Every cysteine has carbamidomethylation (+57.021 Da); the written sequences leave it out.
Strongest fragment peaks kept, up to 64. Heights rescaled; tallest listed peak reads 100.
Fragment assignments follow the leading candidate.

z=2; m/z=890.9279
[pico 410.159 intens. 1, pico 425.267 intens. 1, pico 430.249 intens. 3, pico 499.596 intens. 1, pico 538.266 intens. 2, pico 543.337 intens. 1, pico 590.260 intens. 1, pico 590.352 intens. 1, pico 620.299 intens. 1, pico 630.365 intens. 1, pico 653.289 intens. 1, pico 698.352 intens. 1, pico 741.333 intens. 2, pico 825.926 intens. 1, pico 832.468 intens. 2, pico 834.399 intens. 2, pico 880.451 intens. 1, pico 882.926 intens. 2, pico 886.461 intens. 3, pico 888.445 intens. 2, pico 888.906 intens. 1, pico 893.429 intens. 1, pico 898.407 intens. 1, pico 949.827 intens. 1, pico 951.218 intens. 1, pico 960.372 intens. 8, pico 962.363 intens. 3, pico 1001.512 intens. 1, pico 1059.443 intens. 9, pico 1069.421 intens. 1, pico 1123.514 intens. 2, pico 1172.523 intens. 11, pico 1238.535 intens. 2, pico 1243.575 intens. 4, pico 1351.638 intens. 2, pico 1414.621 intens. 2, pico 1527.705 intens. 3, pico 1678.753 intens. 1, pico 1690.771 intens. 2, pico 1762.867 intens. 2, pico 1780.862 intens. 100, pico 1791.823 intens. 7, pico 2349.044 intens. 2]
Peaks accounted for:
430.249: b4
538.266: y4
543.337: b5
653.289: y5
886.461: b8
1123.514: y9
1238.535: y10
1243.575: b11
1351.638: y11
1780.862: parent
Interpretation: MKGLIDEVNQDFTN[+0.9840]R (favoured, 70%)
Observed mass: 1779.841 Da

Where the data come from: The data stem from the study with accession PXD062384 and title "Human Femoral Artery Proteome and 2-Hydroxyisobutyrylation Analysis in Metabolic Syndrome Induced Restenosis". Species: Homo sapiens. Cleavage enzyme: trypsin. Instrument for these spectra: timsTOF Pro. Processing: isotope clusters collapsed and converted to charge 1; other peaks left as measured.